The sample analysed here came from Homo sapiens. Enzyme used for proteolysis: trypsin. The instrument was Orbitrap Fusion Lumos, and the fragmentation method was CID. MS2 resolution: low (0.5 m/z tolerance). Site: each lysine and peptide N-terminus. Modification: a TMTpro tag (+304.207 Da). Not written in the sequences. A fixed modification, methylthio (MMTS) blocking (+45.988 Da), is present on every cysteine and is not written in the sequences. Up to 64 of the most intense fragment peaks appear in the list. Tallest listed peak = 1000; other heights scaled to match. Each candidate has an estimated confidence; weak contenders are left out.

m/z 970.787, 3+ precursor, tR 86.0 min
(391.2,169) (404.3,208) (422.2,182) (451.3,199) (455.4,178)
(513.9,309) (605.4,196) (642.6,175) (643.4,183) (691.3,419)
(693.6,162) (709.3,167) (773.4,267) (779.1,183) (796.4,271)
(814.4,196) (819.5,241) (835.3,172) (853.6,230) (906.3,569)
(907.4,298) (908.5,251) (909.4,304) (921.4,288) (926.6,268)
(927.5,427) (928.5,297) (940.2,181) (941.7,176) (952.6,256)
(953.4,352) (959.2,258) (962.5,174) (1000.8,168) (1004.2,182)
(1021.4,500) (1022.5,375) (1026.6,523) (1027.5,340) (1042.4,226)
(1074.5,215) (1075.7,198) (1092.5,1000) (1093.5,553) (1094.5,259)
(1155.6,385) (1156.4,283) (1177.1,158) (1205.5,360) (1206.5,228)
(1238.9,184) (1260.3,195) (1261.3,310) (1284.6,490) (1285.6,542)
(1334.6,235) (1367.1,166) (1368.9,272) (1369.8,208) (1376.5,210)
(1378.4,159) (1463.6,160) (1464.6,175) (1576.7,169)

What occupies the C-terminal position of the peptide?
Arginine, written R.

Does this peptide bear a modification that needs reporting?
No, none.

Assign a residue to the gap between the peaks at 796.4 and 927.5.
The match is methionine (M): gap 131.1, residue mass 131.0.

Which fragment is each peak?
391.2: y3+
691.3: y5+
819.5: y6+
906.3: y7+
1021.4: y8+
1092.5: y9+
1205.5: y10+
1334.6: y11+
1463.6: y12+
404.3: b1+
709.3: b4+
796.4: b5+
927.5: b6+
1026.6: b7+
513.9: b7++
1155.6: b8+
1284.6: b9+
1576.7: b11+
853.6: b12++
1368.9: b21++
1074.5: y9-H2O+
907.4: y7+ iso1
928.5: b6+ iso1
1022.5: y8+ iso1
1027.5: b7+ iso1
1093.5: y9+ iso1
1156.4: b8+ iso1
1206.5: y10+ iso1
1464.6: y12+ iso1

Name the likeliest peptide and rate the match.
VFGTSMVEEYEEIADSQYHSER (0.99)